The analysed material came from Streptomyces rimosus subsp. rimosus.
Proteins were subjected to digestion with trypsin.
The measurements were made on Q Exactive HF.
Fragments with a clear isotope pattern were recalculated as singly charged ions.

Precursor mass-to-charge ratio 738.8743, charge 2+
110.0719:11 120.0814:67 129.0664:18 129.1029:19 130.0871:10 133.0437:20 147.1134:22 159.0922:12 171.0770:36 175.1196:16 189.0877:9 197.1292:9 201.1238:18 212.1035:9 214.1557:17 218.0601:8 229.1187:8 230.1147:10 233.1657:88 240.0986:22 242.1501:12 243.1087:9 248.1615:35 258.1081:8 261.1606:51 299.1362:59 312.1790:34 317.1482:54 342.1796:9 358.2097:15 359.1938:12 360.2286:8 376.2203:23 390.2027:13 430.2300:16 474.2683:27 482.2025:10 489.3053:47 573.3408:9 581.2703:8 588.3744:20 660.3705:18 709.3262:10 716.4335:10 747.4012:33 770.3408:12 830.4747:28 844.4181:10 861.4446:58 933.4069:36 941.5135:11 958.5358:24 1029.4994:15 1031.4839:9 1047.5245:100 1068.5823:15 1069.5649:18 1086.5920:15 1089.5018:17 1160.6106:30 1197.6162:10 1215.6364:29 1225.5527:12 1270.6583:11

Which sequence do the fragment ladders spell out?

The precursor has m/z 738.8743 and charge 2+, which gives a neutral mass of 1475.734 Da.

y-ion series, C-terminus onward, starting at 19.018 (water plus a proton):
y1 147.1134: +128.0956 = K
y3 360.2286: +213.1152 = maybe G + R, or N + V; order not shown
y4 474.2683: +114.0397 = N
y5 573.3408: +99.0725 = V
y6 660.3705: +87.0297 = S
y7 747.4012: +87.0307 = S
y8 861.4446: +114.0434 = N
y9 1047.5245: +186.0799 = W
y10 1160.6106: +113.0861 = L/I
From the end of the y ladder to the whole peptide (MH+): 316.13 = maybe C(+57.02) + R; order not shown

Stepping through the b ions from the N-terminus, beginning from a proton (1.007):
b2 189.0877: +188.0804 = maybe G + M, or S + T; order not shown
b3 317.1482: +128.0605 = Q
b4 430.2300: +113.0818 = L/I

Partial sequence: {188.0804}QLWNSSVN{213.1152}K. I and L are not distinguished.

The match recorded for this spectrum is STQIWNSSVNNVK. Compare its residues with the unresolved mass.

188.0804 Da is ST, whose residues add up to 188.080.
213.1152 Da is NV, whose residues add up to 213.111.
Peptide mass: 1475.737 Da (calculated).

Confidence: 99%
Peak assignments: y1 (147.1134) | y3 (360.2286) | y4 (474.2683) | y5 (573.3408) | y6 (660.3705) | y7 (747.4012) | y8 (861.4446) | y9 (1047.5245) | y10 (1160.6106) | b2 (189.0877) | b3 (317.1482) | b4 (430.2300) | y1-H2O (129.1029) | y1-NH3 (130.0871) | y8-NH3 (844.4181) | y11-H2O (1270.6583) | b2-H2O (171.0770) | b3-H2O (299.1362) | W immonium (159.0922)